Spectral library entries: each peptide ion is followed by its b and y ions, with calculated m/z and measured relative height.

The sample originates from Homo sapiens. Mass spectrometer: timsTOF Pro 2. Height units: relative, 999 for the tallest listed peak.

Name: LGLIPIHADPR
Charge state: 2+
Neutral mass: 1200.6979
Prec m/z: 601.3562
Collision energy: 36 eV
272.1717 674 "y2"
284.1969 402 "b3"
397.2809 431 "b4"
494.3337 142 "b5"
595.2947 296 "y5"
708.3787 372 "y6"
744.4767 296 "b7"
805.4315 999 "y7"
815.5138 461 "b8"
918.5156 195 "y8"
930.5407 349 "b9"
1031.5996 236 "y9"
//

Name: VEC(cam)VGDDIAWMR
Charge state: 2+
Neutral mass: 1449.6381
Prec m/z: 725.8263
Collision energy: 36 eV
389.1489 793 "b3"
492.2387 143 "y3"
563.2759 143 "y4"
676.3599 999 "y5"
791.3868 539 "y6"
963.4353 523 "y8"
1062.5037 539 "y9"
1222.5343 476 "y10"
//

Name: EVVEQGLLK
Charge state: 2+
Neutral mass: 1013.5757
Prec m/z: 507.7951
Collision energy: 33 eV
229.1183 999 "b2"
260.1969 779 "y2"
373.2809 440 "y3"
430.3024 550 "y4"
558.3610 550 "y5"
642.3093 440 "b6"
687.4036 816 "y6"
786.4720 816 "y7"
//

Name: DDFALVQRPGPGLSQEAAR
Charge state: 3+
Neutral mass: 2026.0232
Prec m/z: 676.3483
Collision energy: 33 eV
378.1296 368 "b3"
449.1667 394 "b4"
541.7831 624 "y11^2+"
562.2507 309 "b5"
619.8336 605 "y12^2+"
661.3192 388 "b6"
661.3264 414 "y6"
683.8593 375 "b13^2+"
683.8629 460 "y13^2+"
733.3972 999 "y14^2+"
789.9391 946 "y15^2+"
825.4577 342 "y16^2+"
1082.5590 342 "y11"
//

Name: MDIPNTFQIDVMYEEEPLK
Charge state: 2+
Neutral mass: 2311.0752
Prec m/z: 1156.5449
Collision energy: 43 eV
357.2496 526 "y3"
360.1588 783 "b3"
486.2922 999 "y4"
571.2545 648 "b5"
615.3348 554 "y5"
744.3774 742 "y6"
819.3705 756 "b7"
907.4407 729 "y7"
947.4291 621 "b8"
1038.4812 797 "y8"
1252.5765 297 "y10"
1493.7192 580 "y12"
//

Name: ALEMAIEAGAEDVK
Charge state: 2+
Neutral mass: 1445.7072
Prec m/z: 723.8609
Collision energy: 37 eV
314.1711 999 "b3"
361.2082 384 "y3"
445.2115 478 "b4"
490.2508 905 "y4"
516.2487 751 "b5"
561.2878 692 "y5"
618.3093 495 "y6"
629.3327 717 "b6"
689.3464 470 "y7"
818.3890 990 "y8"
931.4731 179 "y9"
1002.5102 427 "y10"
1133.5507 427 "y11"
1262.5933 546 "y12"
1375.6774 179 "y13"
//

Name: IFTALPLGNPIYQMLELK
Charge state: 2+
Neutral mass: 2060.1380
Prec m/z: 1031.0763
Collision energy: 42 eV
260.1969 864 "y2"
362.2074 572 "b3"
433.2445 801 "b4"
502.3235 687 "y4"
546.3286 999 "b5"
633.3640 458 "y5"
756.4655 416 "b7"
761.4226 104 "y6"
813.4869 239 "b8"
924.4859 343 "y7"
927.5298 926 "b9"
1134.6228 385 "y9"
1137.6666 375 "b11"
1248.6656 198 "y10"
1305.6871 270 "y11"
1515.8240 500 "y13"
1672.9131 114 "b15"
//

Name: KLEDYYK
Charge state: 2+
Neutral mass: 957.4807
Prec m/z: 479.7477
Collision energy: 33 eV
310.1761 937 "y2"
473.2395 999 "y3"
486.2558 827 "b4"
649.3192 609 "b5"
717.3090 156 "y5"
830.3931 843 "y6"
//

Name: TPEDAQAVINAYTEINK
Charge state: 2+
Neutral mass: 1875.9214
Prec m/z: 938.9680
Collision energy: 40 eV
328.1503 627 "b3"
374.2398 696 "y3"
443.1772 999 "b4"
514.2144 705 "b5"
642.2729 548 "b6"
713.3101 460 "b7"
767.3934 656 "y6"
812.3785 656 "b8"
925.4625 470 "b9"
952.4734 225 "y8"
1039.5055 411 "b10"
1065.5575 411 "y9"
1110.5426 343 "b11"
1164.6259 353 "y10"
1235.6631 186 "y11"
1273.6060 519 "b12"
//

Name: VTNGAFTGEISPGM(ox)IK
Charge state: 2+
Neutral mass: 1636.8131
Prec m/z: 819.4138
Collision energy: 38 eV
315.1663 999 "b3"
443.2249 587 "b5"
561.3065 608 "y5"
590.2933 422 "b6"
648.3385 433 "y6"
691.3409 227 "b7"
748.3624 103 "b8"
761.4226 237 "y7"
890.4652 381 "y8"
947.4866 258 "y9"
990.4891 216 "b10"
1048.5343 515 "y10"
1195.6028 546 "y11"
1266.6399 278 "y12"
1323.6614 649 "y13"
//

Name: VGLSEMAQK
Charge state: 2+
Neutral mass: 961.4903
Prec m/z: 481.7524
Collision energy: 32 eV
275.1714 999 "y2"
477.2490 581 "y4"
606.2916 511 "y5"
617.2963 616 "b6"
693.3236 395 "y6"
806.4077 221 "y7"
863.4291 871 "y8"
//

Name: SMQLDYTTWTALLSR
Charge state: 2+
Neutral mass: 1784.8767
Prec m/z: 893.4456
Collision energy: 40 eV
347.1384 809 "b3"
375.2350 644 "y3"
488.3191 239 "y4"
559.3562 471 "y5"
575.2494 363 "b5"
660.4039 74 "y6"
738.3127 272 "b6"
839.3604 999 "b7"
846.4832 578 "y7"
940.4081 289 "b8"
947.5309 479 "y8"
1048.5786 561 "y9"
1211.6418 347 "y10"
1326.6688 314 "y11"
1567.8115 388 "y13"
//

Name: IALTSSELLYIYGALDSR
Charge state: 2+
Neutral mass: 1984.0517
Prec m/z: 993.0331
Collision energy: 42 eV
618.3206 802 "y6"
702.3668 802 "b7"
781.3839 999 "y7"
815.4509 436 "b8"
894.4680 422 "y8"
1057.5312 127 "y9"
//

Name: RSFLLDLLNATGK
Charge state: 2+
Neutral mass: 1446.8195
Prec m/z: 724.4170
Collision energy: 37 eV
305.1819 999 "y3"
376.2191 645 "y4"
490.2620 453 "y5"
504.2929 453 "b4"
603.3461 169 "y6"
617.3770 492 "b5"
716.4301 369 "y7"
732.4039 338 "b6"
831.4570 400 "y8"
845.4880 507 "b7"
958.5720 569 "b8"
1072.6150 577 "b9"
1143.6521 300 "b10"
1244.6997 85 "b11"
1301.7212 146 "b12"
//